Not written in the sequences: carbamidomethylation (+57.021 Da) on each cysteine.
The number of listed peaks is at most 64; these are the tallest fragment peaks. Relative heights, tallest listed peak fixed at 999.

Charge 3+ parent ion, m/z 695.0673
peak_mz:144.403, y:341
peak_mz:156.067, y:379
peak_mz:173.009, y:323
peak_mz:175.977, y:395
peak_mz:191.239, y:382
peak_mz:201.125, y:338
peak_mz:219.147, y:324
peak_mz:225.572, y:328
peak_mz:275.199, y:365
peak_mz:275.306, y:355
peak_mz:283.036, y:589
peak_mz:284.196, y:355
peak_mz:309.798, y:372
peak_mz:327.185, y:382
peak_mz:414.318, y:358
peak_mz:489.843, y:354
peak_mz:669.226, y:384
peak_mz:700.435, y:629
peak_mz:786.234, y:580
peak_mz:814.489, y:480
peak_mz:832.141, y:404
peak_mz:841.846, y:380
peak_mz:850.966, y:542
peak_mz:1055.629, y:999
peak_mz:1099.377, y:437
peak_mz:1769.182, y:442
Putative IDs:
* VAIVTASTDGIGLAAAQALGKR - 60%
Measured neutral mass: 2082.180 Da
Matched peaks:
peak_mz:144.403, y:341, id:?
peak_mz:156.067, y:379, id:?
peak_mz:173.009, y:323, id:?
peak_mz:175.977, y:395, id:?
peak_mz:191.239, y:382, id:?
peak_mz:201.125, y:338, id:?
peak_mz:219.147, y:324, id:?
peak_mz:225.572, y:328, id:?
peak_mz:275.199, y:365, id:?
peak_mz:275.306, y:355, id:?
peak_mz:283.036, y:589, id:?
peak_mz:284.196, y:355, id:b3
peak_mz:309.798, y:372, id:?
peak_mz:327.185, y:382, id:?
peak_mz:414.318, y:358, id:?
peak_mz:489.843, y:354, id:?
peak_mz:669.226, y:384, id:?
peak_mz:700.435, y:629, id:?
peak_mz:786.234, y:580, id:?
peak_mz:814.489, y:480, id:y8
peak_mz:832.141, y:404, id:?
peak_mz:841.846, y:380, id:?
peak_mz:850.966, y:542, id:y18++
peak_mz:1055.629, y:999, id:y11
peak_mz:1099.377, y:437, id:?
peak_mz:1769.182, y:442, id:?

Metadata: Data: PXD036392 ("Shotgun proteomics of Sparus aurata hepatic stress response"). The sample was taken from Sparus aurata. The sample: material: liver; trial: overcrowding; time: 54 days. Digestion protease: trypsin. Instrument of acquisition: Q Exactive.